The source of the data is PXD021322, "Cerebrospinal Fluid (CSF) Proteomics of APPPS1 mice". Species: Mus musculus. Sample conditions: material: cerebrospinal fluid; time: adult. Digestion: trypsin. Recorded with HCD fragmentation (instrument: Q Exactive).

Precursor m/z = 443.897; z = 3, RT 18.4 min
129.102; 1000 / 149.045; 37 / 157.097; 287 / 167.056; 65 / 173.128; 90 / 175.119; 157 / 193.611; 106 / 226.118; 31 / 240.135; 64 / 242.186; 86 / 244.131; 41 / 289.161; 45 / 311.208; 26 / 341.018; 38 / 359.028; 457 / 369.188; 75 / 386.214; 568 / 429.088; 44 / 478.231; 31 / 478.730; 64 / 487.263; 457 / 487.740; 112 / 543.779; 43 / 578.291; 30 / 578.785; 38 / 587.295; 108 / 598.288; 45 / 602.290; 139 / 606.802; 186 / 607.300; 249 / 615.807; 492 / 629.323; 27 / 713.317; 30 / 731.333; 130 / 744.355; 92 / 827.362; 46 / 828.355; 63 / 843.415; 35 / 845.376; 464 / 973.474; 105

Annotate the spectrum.
129.10 a2
386.21 y3
615.81 y11(2+)
845.38 y7
487.26 y4
157.10 b2
607.30 y11-NH3(2+)
606.80 y11-H2O(2+)
175.12 y1
602.29 y5
731.33 y6
587.30 y10(2+)
193.61 y3(2+)
973.47 y8
242.19 int LK
369.19 y3-NH3
478.73 y8-NH3(2+)
828.36 y7-NH3
827.36 y7-H2O
289.16 y2
543.78 y9(2+)
244.13 b3
578.79 y10-NH3(2+)
843.42 b8
478.23 y8-H2O(2+)
226.12 b3-H2O
578.29 b11(2+)
713.32 y6-H2O

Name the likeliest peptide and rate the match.
VGSLKNEDTPNR
Assignment confidence: 0.99

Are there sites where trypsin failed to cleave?
1 (after K5).

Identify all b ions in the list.
b2, b3, b8 and b11.

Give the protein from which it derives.
Secretogranin-2 (Scg2, Q03517), residues 571 to 582.